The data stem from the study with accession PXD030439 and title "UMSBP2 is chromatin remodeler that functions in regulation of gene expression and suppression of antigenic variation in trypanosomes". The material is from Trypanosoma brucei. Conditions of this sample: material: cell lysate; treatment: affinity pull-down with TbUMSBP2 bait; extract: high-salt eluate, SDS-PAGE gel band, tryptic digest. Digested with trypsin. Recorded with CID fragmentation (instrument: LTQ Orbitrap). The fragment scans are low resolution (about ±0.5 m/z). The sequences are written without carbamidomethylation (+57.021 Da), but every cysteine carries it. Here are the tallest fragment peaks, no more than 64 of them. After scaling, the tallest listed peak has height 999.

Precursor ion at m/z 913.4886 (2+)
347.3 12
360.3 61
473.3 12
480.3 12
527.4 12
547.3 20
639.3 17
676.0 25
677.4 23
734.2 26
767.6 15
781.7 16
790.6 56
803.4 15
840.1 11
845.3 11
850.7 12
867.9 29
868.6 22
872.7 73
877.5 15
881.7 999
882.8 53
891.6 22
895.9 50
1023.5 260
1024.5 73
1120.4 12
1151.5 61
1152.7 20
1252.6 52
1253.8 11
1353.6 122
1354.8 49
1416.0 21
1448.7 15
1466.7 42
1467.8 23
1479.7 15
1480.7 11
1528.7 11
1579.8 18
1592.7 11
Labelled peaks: 360.3 is b3; 547.3 is y5; 676.0 is b12^2+; 677.4 is y12^2+; 790.6 is y14^2+; 803.4 is b7; 1023.5 is y9; 1024.5 is y9 isotope; 1151.5 is y10; 1252.6 is y11; 1253.8 is y11 isotope; 1353.6 is y12; 1354.8 is y12 isotope; 1448.7 is y13-H2O; 1466.7 is y13; 1467.8 is y13 isotope; 1479.7 is b13; 1480.7 is b13 isotope
Rank 1: M(+15.99)VIITTKPYSEAELSK
Estimated confidence: 0.99
Lower-ranked matches: none
Modified residues: oxidation on M1; Theoretical neutral mass: 1824.9543 Da; Explained intensity: 38%; Bonds covered: 9 of 15; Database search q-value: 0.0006; Protein: RuvB-like helicase (Tb04.29M18.640, Q583J3); Observed mass: 1824.963 Da; Order taken from the database: M1-V2, P8-E11, L14-K16